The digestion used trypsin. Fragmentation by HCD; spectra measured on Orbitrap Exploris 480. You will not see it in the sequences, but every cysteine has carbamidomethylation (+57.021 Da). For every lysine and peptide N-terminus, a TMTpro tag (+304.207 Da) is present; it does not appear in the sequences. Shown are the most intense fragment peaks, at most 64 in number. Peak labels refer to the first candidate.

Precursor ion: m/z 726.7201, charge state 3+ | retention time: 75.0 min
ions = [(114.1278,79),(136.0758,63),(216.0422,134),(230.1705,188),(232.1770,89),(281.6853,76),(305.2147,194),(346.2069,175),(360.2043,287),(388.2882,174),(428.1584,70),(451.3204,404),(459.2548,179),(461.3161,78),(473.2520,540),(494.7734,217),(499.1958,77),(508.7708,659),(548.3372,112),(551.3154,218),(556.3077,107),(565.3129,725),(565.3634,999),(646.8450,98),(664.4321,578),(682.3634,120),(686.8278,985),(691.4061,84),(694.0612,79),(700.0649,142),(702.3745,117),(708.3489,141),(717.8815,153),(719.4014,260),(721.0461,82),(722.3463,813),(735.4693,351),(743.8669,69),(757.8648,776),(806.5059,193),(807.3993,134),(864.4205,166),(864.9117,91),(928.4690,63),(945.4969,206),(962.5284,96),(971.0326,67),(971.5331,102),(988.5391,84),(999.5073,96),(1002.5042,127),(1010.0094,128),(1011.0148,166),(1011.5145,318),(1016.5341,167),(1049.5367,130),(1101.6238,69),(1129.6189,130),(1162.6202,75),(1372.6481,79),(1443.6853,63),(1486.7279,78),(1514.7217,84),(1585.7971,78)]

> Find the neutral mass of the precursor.
Mass (neutral) 2177.138 Da, computed as (m/z − 1.00728) × 3.

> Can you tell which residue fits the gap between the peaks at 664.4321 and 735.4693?
The match is alanine (A): gap 71.0372, residue mass 71.0371.

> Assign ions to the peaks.
451.32  y1
565.36  y2
664.43  y3
735.47  y4
806.51  y5
1049.54  y6
1162.62  y7
461.32  b1
719.40  b3
360.20  b3^2
945.50  b5
473.25  b5^2
1016.53  b6
508.77  b6^2
1129.62  b7
565.31  b7^2
1372.65  b8
686.83  b8^2
1443.69  b9
722.35  b9^2
1514.72  b10
757.86  b10^2
807.40  b11^2
864.42  b12^2
548.34  y2-17
702.37  b3-17
928.47  b5-17
999.51  b6-17
556.31  b7-18^2
691.41  a3
988.54  a6
1101.62  a7
1486.73  a10
694.06  precursor-98^3
721.05  precursor-17^3
428.16  internal ALY[+79.9663]
499.20  internal ALY[+79.9663]A
136.08  imm Y
216.04  imm Y(ph)
305.21  cleaved tag

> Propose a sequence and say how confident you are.
REEPEALY[+79.9663]AAVNK
Certainty: confident

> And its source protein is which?
Intersectin-2 (ITSN2, Q9NZM3), residues 961 to 973.

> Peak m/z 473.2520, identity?
Ion: b5^2. m/z: 473.2520. Corresponds to the first 5 residues (REEPE), charge 2+.

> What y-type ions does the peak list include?
y1, y2, y3, y4, y5, y6 and y7.

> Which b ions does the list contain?
b1, b3, b5, b6, b7, b8, b9, b10, b11 and b12.